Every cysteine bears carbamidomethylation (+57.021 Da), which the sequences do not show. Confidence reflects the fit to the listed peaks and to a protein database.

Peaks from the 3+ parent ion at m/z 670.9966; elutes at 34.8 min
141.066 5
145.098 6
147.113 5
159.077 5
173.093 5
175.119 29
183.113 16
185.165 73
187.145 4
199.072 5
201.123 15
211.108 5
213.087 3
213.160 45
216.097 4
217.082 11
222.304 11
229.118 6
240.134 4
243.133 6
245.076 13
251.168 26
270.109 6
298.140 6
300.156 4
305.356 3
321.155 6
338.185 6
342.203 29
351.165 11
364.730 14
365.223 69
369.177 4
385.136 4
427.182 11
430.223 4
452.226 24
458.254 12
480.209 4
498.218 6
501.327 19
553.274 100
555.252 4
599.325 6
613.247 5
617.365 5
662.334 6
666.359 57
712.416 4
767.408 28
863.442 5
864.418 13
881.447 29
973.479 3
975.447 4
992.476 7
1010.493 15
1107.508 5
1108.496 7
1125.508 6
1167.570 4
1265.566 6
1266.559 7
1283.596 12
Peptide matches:
- VIEVGTEGTDENTITNYR | very high
Precursor error: +6.9 ppm | Bond coverage: 11 of 17 | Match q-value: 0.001 | Order not shown by the fragments: V1-I2, V4-E7, G8-D10
Fragment ions: {"internal-GT-18": 141.066, "internal-GT": 159.077, "y1": 175.119, "a2": 185.165, "internal-TD-18": 199.072, "internal-EV-28": 201.123, "internal-EV-18": 211.108, "b2": 213.160, "internal-NT": 216.097, "internal-TD": 217.082, "internal-EV": 229.118, "internal-IE": 243.133, "internal-DE": 245.076, "y2-17": 321.155, "y2": 338.185, "b3": 342.203, "y3": 452.226, "y4": 553.274, "y5": 666.359, "y6": 767.408, "y7-18": 863.442, "y7-17": 864.418, "y7": 881.447, "y8-18": 992.476, "y8": 1010.493, "y9-18": 1107.508, "y9-17": 1108.496, "y11-18": 1265.566, "y11-17": 1266.559, "y11": 1283.596}

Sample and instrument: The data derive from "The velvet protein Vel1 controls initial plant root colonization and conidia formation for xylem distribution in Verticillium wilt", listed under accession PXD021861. The analysed material came from Verticillium dahliae JR2. Proteolytic enzyme: trypsin. The measurements used Q Exactive HF as the mass spectrometer and HCD for fragmentation.